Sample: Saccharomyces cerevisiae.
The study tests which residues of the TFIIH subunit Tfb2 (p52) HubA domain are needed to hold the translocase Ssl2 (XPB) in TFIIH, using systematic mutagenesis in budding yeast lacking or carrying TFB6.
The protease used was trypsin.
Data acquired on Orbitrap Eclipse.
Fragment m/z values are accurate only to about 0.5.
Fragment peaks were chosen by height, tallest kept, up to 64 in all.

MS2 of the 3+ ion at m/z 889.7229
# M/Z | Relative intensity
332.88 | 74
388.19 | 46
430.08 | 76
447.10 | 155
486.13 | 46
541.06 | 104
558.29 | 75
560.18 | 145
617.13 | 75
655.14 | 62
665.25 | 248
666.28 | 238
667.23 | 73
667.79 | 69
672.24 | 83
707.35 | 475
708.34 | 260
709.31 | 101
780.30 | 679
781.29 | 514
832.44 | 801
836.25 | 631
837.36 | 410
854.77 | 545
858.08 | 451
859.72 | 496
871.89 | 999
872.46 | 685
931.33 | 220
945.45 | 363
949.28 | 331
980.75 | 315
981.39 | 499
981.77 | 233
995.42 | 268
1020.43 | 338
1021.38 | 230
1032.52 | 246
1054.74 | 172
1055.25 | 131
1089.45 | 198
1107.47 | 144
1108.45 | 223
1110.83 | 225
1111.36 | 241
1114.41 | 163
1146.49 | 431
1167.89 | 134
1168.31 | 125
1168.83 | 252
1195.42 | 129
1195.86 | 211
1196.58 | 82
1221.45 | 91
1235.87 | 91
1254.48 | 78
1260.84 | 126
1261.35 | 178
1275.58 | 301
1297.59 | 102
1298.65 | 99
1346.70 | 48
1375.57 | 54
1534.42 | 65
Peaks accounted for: 332.88 [y3] | 447.10 [y4] | 560.18 [y5] | 707.35 [y6] | 836.25 [y7] | 949.28 [y8] | 1020.43 [y9] | 1534.42 [b13] | 859.72 [b15++] | 980.75 [b17++] | 1054.74 [b18++] | 1111.36 [b19++] | 1167.89 [b20++] | 1261.35 [b22++] | 430.08 [y4-NH3] | 931.33 [y8-H2O] | 708.34 [y6 isotope] | 837.36 [y7 isotope] | 1021.38 [y9 isotope]
Putative peptide: DKNTNDNDEDEEDIALEFINGEK
Probability: 90%
PTMs: none | Molecular formula: C109H167N29O49 | Calculated mass: 2666.1467 Da | Precursor mass error: +0.0 ppm | Matched intensity: 31% | Backbone bonds with an ion: 9 of 22 | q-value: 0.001 | Protein: NET1-associated nuclear protein 1 (NAN1, Q02931) | Measured neutral mass: 2666.147 Da | Order taken from the database: D1-D13, G21-E22